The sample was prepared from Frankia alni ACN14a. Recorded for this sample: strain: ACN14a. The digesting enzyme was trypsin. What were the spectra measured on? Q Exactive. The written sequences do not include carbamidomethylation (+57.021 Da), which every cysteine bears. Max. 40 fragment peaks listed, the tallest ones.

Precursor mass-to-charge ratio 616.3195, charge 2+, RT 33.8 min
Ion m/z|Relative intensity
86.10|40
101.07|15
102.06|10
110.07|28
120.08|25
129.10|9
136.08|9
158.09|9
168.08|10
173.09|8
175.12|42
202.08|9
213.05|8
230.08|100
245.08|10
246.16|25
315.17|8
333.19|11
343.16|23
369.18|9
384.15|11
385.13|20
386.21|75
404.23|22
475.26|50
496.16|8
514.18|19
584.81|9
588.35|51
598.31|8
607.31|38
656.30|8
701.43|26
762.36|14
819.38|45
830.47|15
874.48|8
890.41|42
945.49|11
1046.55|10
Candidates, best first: {"QGTDELLAASAR": "99%"}
Theoretical neutral mass: 1230.6204 Da
Intensity explained: 58%
Bond coverage: 10 of 11
Species: Frankia alni
Peak identities: {"immonium L/I": 86.10, "a1": 101.07, "immonium E": 102.06, "a2": 158.09, "b2-18": 168.08, "y1": 175.12, "int(DE)": 245.08, "y2": 246.16, "y3": 333.19, "b4-18": 384.15, "b4-17": 385.13, "y4-18": 386.21, "y4": 404.23, "y5": 475.26, "b5-17": 514.18, "y6": 588.35, "precursor-18^2+": 607.31, "y7": 701.43, "y8": 830.47, "y9": 945.49, "y10": 1046.55}
Probable second peptide in the scan: DNIAGFGGDPNR, 2+, precursor 616.79. Ions: b2 230.08, b3 343.16, y7 762.36, y8 819.38, y9 890.41